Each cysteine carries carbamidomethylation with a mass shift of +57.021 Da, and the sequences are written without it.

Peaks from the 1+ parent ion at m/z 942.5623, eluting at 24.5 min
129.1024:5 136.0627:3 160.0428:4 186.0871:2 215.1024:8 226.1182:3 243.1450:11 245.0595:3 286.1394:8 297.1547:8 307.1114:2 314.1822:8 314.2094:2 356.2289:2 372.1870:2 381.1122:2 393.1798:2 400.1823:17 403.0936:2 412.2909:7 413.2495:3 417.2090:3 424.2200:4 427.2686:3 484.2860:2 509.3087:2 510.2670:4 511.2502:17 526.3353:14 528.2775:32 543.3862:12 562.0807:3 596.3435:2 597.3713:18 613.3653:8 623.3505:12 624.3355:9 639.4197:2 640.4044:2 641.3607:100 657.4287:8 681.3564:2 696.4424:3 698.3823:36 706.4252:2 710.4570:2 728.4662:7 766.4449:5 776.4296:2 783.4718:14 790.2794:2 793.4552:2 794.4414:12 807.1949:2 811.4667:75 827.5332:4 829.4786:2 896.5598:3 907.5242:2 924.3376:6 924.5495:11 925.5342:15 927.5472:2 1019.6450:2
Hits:
* DVANKIGII | 0.99
Calculated monoisotopic mass: 941.5546 Da; Precursor mass error: +0.5 ppm; Intensity explained: 79%; Cleavages seen: 8 of 8; Species: Homo sapiens; Neutral mass: 941.555 Da; Order not shown by the fragments: none
Interpreted peaks:
* 186.09 = int(AN)
* 215.10 = b2
* 243.15 = int(NK)
* 286.14 = b3
* 314.18 = int(ANK)
* 356.23 = int(NKI)
* 372.19 = a4
* 400.18 = b4
* 412.29 = int(KIGI)
* 413.25 = int(VANK)
* 427.27 = int(ANKI)
* 510.27 = b5-H2O
* 511.25 = b5-NH3
* 528.28 = b5
* 543.39 = y5
* 613.37 = a6
* 623.35 = b6-H2O
* 624.34 = b6-NH3
* 640.40 = y6-NH3
* 641.36 = b6
* 657.43 = y6
* 681.36 = b7-NH3
* 698.38 = b7
* 728.47 = y7
* 783.47 = a8
* 793.46 = b8-H2O
* 794.44 = b8-NH3
* 811.47 = b8
* 827.53 = y8
* 924.55 = parent-H2O
* 925.53 = parent-NH3

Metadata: Source organism: Homo sapiens. The sample: strain: A375; material: melanoma cells; genotype: wild type; extract: MHC class I immunopeptides (mild acid elution); method: Orbitrap Astral, data dependent acquisition. Digestion: none; peptides measured without protease treatment. The data were collected using HCD fragmentation.